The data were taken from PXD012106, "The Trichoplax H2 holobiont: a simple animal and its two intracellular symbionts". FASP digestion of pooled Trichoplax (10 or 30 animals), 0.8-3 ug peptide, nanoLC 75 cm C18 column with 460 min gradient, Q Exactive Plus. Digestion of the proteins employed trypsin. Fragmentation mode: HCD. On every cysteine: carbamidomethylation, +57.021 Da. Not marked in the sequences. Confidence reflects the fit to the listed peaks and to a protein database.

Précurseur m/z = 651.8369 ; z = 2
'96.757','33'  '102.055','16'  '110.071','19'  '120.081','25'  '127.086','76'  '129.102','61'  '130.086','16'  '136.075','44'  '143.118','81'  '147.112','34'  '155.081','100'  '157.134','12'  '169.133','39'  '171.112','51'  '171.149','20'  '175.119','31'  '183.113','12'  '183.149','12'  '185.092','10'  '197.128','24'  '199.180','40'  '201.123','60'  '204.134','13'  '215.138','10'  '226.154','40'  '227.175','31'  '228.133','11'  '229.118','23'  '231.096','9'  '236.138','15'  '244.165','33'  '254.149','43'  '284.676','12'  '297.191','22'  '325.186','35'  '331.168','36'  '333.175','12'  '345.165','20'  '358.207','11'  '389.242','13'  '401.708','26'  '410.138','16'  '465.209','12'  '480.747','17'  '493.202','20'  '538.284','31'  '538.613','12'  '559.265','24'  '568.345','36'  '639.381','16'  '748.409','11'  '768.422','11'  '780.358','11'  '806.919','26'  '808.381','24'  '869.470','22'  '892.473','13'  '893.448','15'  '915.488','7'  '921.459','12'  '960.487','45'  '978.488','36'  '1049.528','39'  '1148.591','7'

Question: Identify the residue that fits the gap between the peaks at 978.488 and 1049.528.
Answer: The gap is 71.040, which matches alanine (A), residue mass 71.037.

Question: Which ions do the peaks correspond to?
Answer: {"147.112": "y1+ +K", "204.134": "y2+ +G", "333.175": "y3+ +E", "808.381": "y7+", "921.459": "y8+ +I", "978.488": "y9+ +G", "1049.528": "y10+ +A", "1148.591": "y11+ +V", "155.081": "b2+ +GP", "254.149": "b3+ +V", "325.186": "b4+ +A", "129.102": "y1-H2O+", "130.086": "y1-NH3+", "236.138": "b3-H2O+", "127.086": "a2+", "226.154": "a3+", "297.191": "a4+", "228.133": "int. VAG", "102.055": "imm. E", "120.081": "imm. F"}

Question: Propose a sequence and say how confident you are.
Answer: GPVAGIDFNVEGK [0.99]
Probable second peptide in the scan: VAPEEHPVLLTEAPLNPK, 3+, precursor 652.03. Ions: b2+ 171.112, y2+ 244.165, y3+ 358.207, y5+ 568.345, y6+ 639.381, y7+ 768.422, y8+ 869.470